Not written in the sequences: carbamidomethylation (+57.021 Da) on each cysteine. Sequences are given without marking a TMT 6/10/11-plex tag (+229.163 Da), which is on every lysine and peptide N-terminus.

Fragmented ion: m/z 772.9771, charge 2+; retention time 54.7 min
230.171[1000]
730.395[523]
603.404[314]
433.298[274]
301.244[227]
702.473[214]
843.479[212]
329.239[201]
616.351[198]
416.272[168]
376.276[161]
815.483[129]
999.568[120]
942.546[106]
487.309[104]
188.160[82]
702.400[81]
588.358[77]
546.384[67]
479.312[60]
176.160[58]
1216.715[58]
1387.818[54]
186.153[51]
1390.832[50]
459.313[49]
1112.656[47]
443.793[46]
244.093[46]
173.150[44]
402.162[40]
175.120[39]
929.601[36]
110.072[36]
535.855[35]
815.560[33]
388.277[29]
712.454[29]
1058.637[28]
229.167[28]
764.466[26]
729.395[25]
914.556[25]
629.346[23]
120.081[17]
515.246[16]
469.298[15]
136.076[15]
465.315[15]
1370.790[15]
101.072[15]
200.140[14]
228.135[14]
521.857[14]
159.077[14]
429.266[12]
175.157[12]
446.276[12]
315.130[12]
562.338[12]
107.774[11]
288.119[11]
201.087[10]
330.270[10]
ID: VSAENIVGIGK (99%)
Modified residues: only the fixed ones
Chemical formula: C63[13C]8H123N15[15N]2O20
Theoretical neutral mass: 1543.9339 Da
Share of listed intensity explained: 85%
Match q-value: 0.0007
Source protein: Titin (Ttn, A2ASS6)
Organism: Mus musculus
Precursor neutral mass: 1543.940 Da
Residues the ladder does not order: none
Annotation:
376.276 → y1 +K
433.298 → y2 +G
546.384 → y3 +I
603.404 → y4 +G
702.473 → y5 +V
815.560 → y6 +I
929.601 → y7 +N
1058.637 → y8 +E
1216.715 → y10 +SA
329.239 → b1 +V
416.272 → b2 +S
487.309 → b3 +A
616.351 → b4 +E
730.395 → b5 +N
843.479 → b6 +I
942.546 → b7 +V
999.568 → b8 +G
1112.656 → b9 +I
469.298 → b3-H2O
301.244 → a1
388.277 → a2
459.313 → a3
588.358 → a4
702.400 → a5
815.483 → a6
914.556 → a7
764.466 → precursor-NH3²⁺
159.077 → internal-SA
200.140 → internal-NI-CO
201.087 → internal-AE
228.135 → internal-NI
244.093 → internal-EN
288.119 → internal-SAE
315.130 → internal-AEN
402.162 → internal-SAEN
230.171 → whole tag

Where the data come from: The analysed material came from Mus musculus. The sample: material: skeletal muscle. Protein digestion was performed with trypsin. Instrument = Q Exactive HF.